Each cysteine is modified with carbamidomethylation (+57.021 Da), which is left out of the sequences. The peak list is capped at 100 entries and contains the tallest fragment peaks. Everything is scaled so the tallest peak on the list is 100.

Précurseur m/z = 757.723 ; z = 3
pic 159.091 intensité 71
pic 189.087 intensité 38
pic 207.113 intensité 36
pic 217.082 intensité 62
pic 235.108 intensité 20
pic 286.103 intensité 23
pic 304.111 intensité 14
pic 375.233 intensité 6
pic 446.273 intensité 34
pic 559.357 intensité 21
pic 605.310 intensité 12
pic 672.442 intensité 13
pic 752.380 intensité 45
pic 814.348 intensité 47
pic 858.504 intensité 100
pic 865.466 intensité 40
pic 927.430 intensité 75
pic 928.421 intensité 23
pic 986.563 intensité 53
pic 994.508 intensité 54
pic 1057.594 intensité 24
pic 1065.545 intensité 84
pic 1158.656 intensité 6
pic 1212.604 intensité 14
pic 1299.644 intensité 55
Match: DGYGHAAAALWTAQGELLALSR
ID confidence: probable
Mods: none | Elemental formula: C101H155N29O31 | Source protein: Acyl-CoA thioesterase II (PP_2308, Q88KI2) | Protein positions: 237-258 | Order not shown by the fragments: D1-A9, G15-E16, L20-R22
What each peak is: y3 375.233, y4 446.273, y5 559.357, y6 672.442, y8 858.504, y9 986.563, y10 1057.594, y11 1158.656, b9 814.348, b10 927.430, imm(W) 159.091
Likely interfering peptide: SESFAELFEESLK (2+), giving b2 217.082, y5 605.310, y6 752.380, y7 865.466, y8 994.508, y9 1065.545, y11 1299.644

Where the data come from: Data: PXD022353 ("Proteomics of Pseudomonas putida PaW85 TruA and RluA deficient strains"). Sample source (organism): Pseudomonas putida KT2440. The sample: strain: PaW85 (KT2440 isogenic); material: whole cells; genotype: truA deletion; medium: M9 glucose + casamino acids; time: mid-log phase. The digestion used trypsin. The experiment used LTQ Orbitrap XL as its mass spectrometer.